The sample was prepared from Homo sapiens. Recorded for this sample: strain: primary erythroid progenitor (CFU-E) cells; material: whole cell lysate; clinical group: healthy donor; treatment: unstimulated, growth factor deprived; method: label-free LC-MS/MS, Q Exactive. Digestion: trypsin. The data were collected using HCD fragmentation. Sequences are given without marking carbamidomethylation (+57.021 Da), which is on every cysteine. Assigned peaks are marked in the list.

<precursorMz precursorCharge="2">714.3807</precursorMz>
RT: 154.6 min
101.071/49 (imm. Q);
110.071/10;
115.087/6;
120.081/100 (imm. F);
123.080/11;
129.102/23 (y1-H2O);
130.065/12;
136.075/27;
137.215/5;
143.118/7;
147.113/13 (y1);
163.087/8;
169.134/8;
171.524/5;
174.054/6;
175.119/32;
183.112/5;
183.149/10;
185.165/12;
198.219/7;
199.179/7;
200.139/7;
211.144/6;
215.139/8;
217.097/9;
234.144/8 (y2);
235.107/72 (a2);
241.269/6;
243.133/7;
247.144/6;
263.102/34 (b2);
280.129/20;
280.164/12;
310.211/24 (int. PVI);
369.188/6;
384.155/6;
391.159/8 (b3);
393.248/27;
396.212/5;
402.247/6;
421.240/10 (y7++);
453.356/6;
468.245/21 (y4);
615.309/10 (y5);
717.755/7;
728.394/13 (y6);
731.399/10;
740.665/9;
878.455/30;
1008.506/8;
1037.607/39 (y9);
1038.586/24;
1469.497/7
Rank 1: N(deam)FQPVIIFSFSK
Certainty: 99%
PTMs: deamidation on N1 | Theoretical neutral mass: 1426.7497 Da | Matched intensity: 51% | Order not fixed by the main ion series: N1-F2, P4-V5, S9-F10